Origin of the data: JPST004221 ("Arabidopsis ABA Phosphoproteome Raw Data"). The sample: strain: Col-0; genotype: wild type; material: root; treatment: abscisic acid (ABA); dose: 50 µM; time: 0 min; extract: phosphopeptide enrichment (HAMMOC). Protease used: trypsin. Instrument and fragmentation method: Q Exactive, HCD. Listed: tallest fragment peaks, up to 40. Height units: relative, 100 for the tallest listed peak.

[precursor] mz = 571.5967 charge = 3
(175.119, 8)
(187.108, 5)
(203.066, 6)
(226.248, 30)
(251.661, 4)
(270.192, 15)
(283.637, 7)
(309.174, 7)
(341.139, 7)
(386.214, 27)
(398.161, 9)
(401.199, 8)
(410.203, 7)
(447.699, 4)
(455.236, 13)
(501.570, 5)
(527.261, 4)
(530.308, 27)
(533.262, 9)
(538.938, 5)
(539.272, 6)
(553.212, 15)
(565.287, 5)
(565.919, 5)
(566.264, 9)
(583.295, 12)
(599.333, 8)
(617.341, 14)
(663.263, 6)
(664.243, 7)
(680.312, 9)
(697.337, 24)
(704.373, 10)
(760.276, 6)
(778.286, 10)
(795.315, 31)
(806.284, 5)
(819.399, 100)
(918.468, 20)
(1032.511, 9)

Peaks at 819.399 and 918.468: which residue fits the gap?
The residue matching the gap of 99.069 is valine (V), residue mass 99.068.

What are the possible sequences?
- RLPYSSDVNQS(ph)PNR (very strong, 99%)

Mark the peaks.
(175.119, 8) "y1"
(187.108, 5) "n/a"
(203.066, 6) "int. SD"
(226.248, 30) "n/a"
(251.661, 4) "n/a"
(270.192, 15) "b2"
(283.637, 7) "n/a"
(309.174, 7) "b5^2"
(341.139, 7) "y5^2"
(386.214, 27) "y3"
(398.161, 9) "y6^2"
(401.199, 8) "b7-18^2"
(410.203, 7) "b7^2"
(447.699, 4) "y7^2"
(455.236, 13) "y4-98"
(501.570, 5) "n/a"
(527.261, 4) "n/a"
(530.308, 27) "b4"
(533.262, 9) "n/a"
(538.938, 5) "p-98^3"
(539.272, 6) "p-98^3+i"
(553.212, 15) "y4"
(565.287, 5) "n/a"
(565.919, 5) "p-17^3"
(566.264, 9) "n/a"
(583.295, 12) "y5-98"
(599.333, 8) "b5-18"
(617.341, 14) "b5"
(663.263, 6) "y5-18"
(664.243, 7) "y5-17"
(680.312, 9) "n/a"
(697.337, 24) "y6-98"
(704.373, 10) "b6"
(760.276, 6) "n/a"
(778.286, 10) "y6-17"
(795.315, 31) "y6"
(806.284, 5) "n/a"
(819.399, 100) "b7"
(918.468, 20) "b8"
(1032.511, 9) "b9"

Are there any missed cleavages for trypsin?
Yes, 1; the enzyme did not cut after R1.